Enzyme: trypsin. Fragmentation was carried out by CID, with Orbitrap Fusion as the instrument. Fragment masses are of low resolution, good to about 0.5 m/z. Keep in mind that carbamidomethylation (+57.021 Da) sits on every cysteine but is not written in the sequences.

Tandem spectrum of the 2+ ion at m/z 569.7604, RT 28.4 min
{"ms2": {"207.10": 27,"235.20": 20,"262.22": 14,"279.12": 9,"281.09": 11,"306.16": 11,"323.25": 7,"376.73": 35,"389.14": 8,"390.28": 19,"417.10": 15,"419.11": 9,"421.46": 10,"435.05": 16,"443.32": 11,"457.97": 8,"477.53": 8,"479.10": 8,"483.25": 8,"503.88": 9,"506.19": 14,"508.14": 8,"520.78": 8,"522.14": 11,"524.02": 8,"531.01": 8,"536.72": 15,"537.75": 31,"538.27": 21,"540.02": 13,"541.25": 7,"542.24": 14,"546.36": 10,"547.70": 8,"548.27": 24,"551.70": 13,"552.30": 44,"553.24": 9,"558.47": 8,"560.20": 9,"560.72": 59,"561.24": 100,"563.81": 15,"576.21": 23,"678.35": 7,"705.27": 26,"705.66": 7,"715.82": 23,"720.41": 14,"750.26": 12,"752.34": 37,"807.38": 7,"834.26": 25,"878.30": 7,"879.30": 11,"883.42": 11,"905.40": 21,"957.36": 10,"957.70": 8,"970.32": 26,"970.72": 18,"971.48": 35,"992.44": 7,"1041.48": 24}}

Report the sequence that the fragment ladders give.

Neutral mass 1137.506 Da (precursor m/z 569.7604, 2+).

y ions in order from the C-terminus, measured from water plus a proton (19.018):
y ion 720.41: +701.39 = a gap, not read here
y ion 883.42: +163.01 = Y
y ion 970.72: +87.30 = S
y ion 1041.48: +70.76 = A
Difference between MH+ and the last y ion: 97.03 = P

The b series is read from the N-terminus and starts from a proton (1.007):
b ion 678.35: +677.34 = a gap, not read here
b ion 807.38: +129.03 = E
b ion 992.44: +185.06 = possibly A + N, or G + K/Q (order not shown)
Difference between MH+ less water and the last b ion: 128.06 = K/Q

b 678.35 plus y 720.41 differs from the neutral mass plus two protons by 259.24 = possibly C(+57.02) + V, or K/Q + M (order not shown)

The steps fix PASY<gap 259.24>E<gap 185.06>(K/Q), where a mass stands for residues that they leave open.

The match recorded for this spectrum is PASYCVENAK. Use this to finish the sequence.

259.24 = C[Carbamidomethyl]V (calculated 259.099)
185.06 = NA (calculated 185.080)
The peptide's calculated mass is 1137.512 Da.

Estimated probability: 99%
Peak identities: prec-H2O++ (561.24), y9 (1041.48), y8 (970.72), y6 (720.41), y7 (883.42), y4-H2O (443.32), b7 (807.38), b6 (678.35), b9 (992.44)